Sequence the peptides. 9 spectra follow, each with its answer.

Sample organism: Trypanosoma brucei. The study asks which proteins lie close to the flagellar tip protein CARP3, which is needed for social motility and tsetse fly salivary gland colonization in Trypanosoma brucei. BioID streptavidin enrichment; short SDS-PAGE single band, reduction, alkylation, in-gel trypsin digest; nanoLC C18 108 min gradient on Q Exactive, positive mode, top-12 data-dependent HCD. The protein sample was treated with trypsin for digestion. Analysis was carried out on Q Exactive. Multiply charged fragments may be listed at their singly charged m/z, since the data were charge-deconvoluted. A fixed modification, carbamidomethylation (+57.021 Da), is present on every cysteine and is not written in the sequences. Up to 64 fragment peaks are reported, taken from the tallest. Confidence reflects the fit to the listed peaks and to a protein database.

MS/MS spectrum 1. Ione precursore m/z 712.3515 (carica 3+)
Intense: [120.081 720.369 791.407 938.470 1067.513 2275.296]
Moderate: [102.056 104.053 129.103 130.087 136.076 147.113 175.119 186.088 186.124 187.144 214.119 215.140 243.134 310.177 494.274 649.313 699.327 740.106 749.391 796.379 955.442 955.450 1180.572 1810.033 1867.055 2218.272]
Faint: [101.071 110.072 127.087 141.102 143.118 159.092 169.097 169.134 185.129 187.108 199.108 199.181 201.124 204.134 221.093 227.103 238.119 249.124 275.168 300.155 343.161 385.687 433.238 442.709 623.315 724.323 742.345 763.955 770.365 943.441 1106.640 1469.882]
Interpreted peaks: 102.06 is imm E, 120.08 is imm F, 141.10 is int AP-CO, 169.10 is int AP, 175.12 is y1, 185.13 is int LA, 186.09 is int AN, 186.12 is a2, 199.11 is int PE-CO, 214.12 is b2, 215.14 is int LE-CO, 227.10 is int PE, 243.13 is int LE, 249.12 is int FT, 343.16 is b3, 494.27 is y4, 623.32 is y5, 699.33 is b6, 720.37 is y6, 770.37 is b7, 791.41 is y7, 938.47 is y8, 955.45 is b9, 1067.51 is y9
Top candidate: NVEENLANALEFAPEAFTR (confidence 99%)

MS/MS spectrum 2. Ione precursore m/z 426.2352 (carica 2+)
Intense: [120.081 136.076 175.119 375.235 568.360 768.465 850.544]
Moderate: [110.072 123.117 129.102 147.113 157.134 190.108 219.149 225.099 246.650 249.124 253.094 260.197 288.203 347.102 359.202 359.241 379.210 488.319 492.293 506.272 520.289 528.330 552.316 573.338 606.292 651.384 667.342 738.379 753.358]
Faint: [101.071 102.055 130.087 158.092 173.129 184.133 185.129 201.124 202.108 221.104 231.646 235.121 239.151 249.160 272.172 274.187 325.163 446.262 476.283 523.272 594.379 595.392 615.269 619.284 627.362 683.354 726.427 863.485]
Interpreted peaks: 136.08 is imm Y, 157.13 is a2, 158.09 is y1-NH3, 175.12 is y1, 185.13 is b2, 288.20 is y2, 552.32 is y4, 667.34 is y5, 738.38 is y6
Top candidate: LADTYLR (confidence 98%)

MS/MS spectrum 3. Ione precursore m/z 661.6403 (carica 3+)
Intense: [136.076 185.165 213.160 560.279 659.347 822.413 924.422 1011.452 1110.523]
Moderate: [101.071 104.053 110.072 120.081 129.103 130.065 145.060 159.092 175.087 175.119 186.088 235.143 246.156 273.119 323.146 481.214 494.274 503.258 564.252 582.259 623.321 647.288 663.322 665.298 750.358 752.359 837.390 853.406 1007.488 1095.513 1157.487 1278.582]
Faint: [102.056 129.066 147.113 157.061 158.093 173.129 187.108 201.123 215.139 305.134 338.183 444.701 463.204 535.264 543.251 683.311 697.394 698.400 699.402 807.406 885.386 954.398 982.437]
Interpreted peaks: 102.06 is imm E, 110.07 is imm H, 120.08 is imm F, 136.08 is imm Y, 158.09 is y1-NH3, 175.12 is y1, 444.70 is b7^2, 494.27 is y4, 623.32 is y5, 752.36 is y6, 853.41 is y7, 982.44 is y8, 1095.51 is y9
Top candidate: NSYHEKELETEEFATR (confidence 90%)

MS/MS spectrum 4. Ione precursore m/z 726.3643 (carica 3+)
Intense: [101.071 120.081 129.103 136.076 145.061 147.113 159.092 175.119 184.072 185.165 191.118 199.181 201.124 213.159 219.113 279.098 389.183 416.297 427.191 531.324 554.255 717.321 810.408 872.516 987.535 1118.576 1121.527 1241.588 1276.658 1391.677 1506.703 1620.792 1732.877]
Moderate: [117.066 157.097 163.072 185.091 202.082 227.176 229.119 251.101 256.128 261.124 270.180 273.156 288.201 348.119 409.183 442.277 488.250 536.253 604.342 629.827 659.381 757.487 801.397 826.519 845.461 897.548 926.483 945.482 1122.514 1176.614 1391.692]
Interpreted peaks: 117.07 is a2, 129.10 is int GV-CO, 145.06 is b2, 157.10 is int GV, 175.12 is y1, 184.07 is b3-H2O, 185.17 is int VI-CO, 199.18 is int II-CO, 201.12 is int ID-CO, 202.08 is b3, 213.16 is int VI, 227.18 is int II, 229.12 is int ID, 270.18 is int GVI, 288.20 is y2, 348.12 is int TMD, 416.30 is y3, 427.19 is b6-H2O, 531.32 is y4, 629.83 is y11-H2O^2, 757.49 is y6, 801.40 is y14-H2O^2, 810.41 is y14^2, 872.52 is y7, 987.54 is y8, 1118.58 is y9, 1276.66 is y11, 1391.68 is y12, 1506.70 is y13, 1732.88 is y15
Top candidate: GSGSGVIIDDGTMDDLIDKLR (confidence 99%)

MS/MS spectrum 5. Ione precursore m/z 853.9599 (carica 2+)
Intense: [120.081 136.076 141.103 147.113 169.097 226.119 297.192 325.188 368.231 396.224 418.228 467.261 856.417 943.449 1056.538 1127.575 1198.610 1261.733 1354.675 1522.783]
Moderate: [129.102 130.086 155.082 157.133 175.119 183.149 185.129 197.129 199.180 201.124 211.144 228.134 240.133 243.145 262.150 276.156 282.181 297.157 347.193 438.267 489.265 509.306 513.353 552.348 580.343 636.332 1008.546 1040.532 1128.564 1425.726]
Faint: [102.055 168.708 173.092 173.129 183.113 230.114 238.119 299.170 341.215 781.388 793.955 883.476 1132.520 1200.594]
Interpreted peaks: 102.06 is imm E, 120.08 is imm F, 129.10 is y1-H2O, 130.09 is y1-NH3, 136.08 is imm Y, 141.10 is int AP-CO, 147.11 is y1, 157.13 is a2, 169.10 is int AP, 173.13 is int LS-CO, 183.11 is int LS-H2O, 185.13 is b2, 201.12 is int LS, 226.12 is int PAG, 228.13 is int AGV, 240.13 is int APA, 276.16 is y2, 282.18 is b3, 297.16 is int APAG, 299.17 is int AGVA, 325.19 is int PAGV, 347.19 is y3, 396.22 is int PAGVA, 418.23 is y4, 467.26 is int PAGVAA, 489.27 is y5, 509.31 is b6, 552.35 is a7, 580.34 is b7, 636.33 is y6, 781.39 is y7-H2O, 856.42 is y8, 943.45 is y9, 1056.54 is y10, 1127.58 is y11, 1198.61 is y12, 1354.68 is y14, 1425.73 is y15, 1522.78 is y16
Top candidate: IAPAGVAALSGYFAAAEK (confidence 99%)

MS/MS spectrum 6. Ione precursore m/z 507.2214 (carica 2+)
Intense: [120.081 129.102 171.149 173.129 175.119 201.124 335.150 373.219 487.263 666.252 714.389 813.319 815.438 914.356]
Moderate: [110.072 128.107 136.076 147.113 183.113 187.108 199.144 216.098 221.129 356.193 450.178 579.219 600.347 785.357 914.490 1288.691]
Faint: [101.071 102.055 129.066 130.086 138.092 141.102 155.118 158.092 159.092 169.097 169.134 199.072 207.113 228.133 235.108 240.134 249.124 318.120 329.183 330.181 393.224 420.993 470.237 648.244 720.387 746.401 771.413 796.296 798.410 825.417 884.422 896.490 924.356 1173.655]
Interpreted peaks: 102.06 is imm E, 120.08 is imm F, 158.09 is y1-NH3, 173.13 is a2, 175.12 is y1, 183.11 is b2-H2O, 201.12 is b2, 207.11 is int FS-CO, 221.13 is int TF-CO, 235.11 is int FS, 249.12 is int TF, 318.12 is y2-NH3, 330.18 is b3-H2O, 335.15 is y2, 450.18 is y3, 579.22 is y4, 648.24 is y5-H2O, 666.25 is y5, 796.30 is y6-NH3, 813.32 is y6
Top candidate: VTFSEDCR (confidence 99%)

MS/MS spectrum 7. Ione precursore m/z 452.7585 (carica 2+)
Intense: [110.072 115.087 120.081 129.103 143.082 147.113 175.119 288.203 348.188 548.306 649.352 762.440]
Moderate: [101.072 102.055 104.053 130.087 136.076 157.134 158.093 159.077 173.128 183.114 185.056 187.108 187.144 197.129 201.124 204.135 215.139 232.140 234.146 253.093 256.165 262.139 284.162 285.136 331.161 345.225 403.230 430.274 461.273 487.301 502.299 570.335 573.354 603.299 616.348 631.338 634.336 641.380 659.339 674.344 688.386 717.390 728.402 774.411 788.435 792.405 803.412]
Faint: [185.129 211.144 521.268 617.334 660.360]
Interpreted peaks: 115.09 is a2, 129.10 is y1-H2O, 130.09 is y1-NH3, 143.08 is b2, 147.11 is y1, 234.15 is y2, 256.17 is b3, 331.16 is y3-NH3, 348.19 is y3, 461.27 is y4, 548.31 is y5, 631.34 is y6-H2O, 649.35 is y6, 762.44 is y7
Top candidate: AAITSLNSK (confidence 99%)

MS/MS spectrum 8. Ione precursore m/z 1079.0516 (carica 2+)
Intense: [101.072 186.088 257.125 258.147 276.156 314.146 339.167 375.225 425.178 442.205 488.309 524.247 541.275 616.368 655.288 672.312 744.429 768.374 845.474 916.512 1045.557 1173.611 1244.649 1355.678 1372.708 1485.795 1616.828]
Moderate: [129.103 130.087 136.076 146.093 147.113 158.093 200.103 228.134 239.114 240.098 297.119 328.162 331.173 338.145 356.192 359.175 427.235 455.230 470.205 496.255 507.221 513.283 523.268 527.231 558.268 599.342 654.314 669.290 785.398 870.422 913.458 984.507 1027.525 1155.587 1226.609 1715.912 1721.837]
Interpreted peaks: 101.07 is imm Q, 129.10 is y1-H2O, 130.09 is y1-NH3, 147.11 is y1, 158.09 is a2, 186.09 is b2, 200.10 is int AQ, 228.13 is int QV, 257.13 is int QQ, 258.15 is y2-H2O, 276.16 is y2, 297.12 is b3-NH3, 314.15 is b3, 328.16 is int AQQ, 356.19 is int QQV, 359.18 is int QVM, 375.23 is y3, 425.18 is b4-NH3, 442.21 is b4, 488.31 is y4, 513.28 is a5, 523.27 is b5-H2O, 524.25 is b5-NH3, 541.28 is b5, 599.34 is y5-NH3, 616.37 is y5, 655.29 is b6-NH3, 672.31 is b6, 744.43 is y6, 768.37 is b7-NH3, 785.40 is b7, 845.47 is y7, 913.46 is b8, 916.51 is y8, 1045.56 is y9, 1173.61 is y10, 1244.65 is y11, 1355.68 is y12-NH3, 1372.71 is y12, 1485.80 is y13, 1616.83 is y14, 1715.91 is y15
Top candidate: NAQQVMLQAQEATQQLVEK (confidence 99%)

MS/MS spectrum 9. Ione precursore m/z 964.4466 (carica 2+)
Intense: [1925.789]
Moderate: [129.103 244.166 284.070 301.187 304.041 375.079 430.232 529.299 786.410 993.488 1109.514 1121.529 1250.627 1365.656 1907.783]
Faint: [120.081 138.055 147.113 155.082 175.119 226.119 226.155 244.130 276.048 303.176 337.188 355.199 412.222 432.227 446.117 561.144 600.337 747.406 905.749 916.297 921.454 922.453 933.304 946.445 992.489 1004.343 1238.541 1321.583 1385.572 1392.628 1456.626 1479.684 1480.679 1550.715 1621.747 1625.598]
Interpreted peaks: 175.12 is y1, 244.17 is a3, 303.18 is y2, 355.20 is b4-H2O, 432.23 is y3, 786.41 is y7, 946.45 is y8, 1109.51 is y9, 1238.54 is y10, 1321.58 is y11-CH4SO, 1385.57 is y11, 1392.63 is y12-CH4SO, 1456.63 is y12
Top candidate: LGTTVAM(+15.99)EYCPGSLEQR (confidence 90%)